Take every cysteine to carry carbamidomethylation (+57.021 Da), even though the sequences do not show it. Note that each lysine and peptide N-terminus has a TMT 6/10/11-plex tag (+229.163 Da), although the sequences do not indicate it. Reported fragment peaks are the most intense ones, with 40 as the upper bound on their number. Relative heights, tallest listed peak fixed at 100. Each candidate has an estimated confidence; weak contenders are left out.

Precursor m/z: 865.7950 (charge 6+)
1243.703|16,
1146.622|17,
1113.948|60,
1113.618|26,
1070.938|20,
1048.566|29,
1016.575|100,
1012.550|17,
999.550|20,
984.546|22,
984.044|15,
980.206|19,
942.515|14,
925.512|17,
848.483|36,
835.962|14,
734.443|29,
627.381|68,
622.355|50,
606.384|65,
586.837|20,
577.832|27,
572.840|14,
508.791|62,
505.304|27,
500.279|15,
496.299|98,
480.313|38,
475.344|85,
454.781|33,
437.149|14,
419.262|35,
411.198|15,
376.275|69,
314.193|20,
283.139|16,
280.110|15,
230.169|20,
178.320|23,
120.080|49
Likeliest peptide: IHFPLATYAPVISAEKAYHEQLTVAEITNACFEPANQMVK
Reliability: 90%
Monoisotopic mass: 5188.7338 Da
Matched intensity: 85%
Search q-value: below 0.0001
Source protein: Tubulin alpha-1C chain (TUBA1C, Q9BQE3)
Residues: 265-304
Measured neutral mass: 5188.726 Da
Residues the ladder does not order: I1-H2, P4-L5, P10-Q21, T23-E26, I27-E33, P34-A35
Identified fragments: 120.080 [Imm-F], 230.169 [cleaved tag], 283.139 [int PAN], 314.193 [b3(2+)], 376.275 [y1], 411.198 [int PANQ], 419.262 [b5(2+)], 437.149 [int CFE], 454.781 [b6(2+)], 475.344 [y2], 480.313 [b2], 496.299 [b7-H2O(2+)], 500.279 [y7-NH3(2+)], 505.304 [b7(2+)], 508.791 [y7(2+)], 577.832 [b8-H2O(2+)], 586.837 [b8(2+)], 606.384 [y3], 622.355 [b9(2+)], 627.381 [b3], 734.443 [y4], 848.483 [y5], 942.515 [b21(3+)], 980.206 [b22(3+)], 999.550 [y7-NH3], 1016.575 [y7], 1113.618 [b26(3+)], 1113.948 [b26(3+) 13C], 1243.703 [b9]

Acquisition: Source species: Homo sapiens. Conditions of this sample: material: cultured cells. Protease: trypsin. Instrument and fragmentation method: Orbitrap Fusion Lumos, HCD.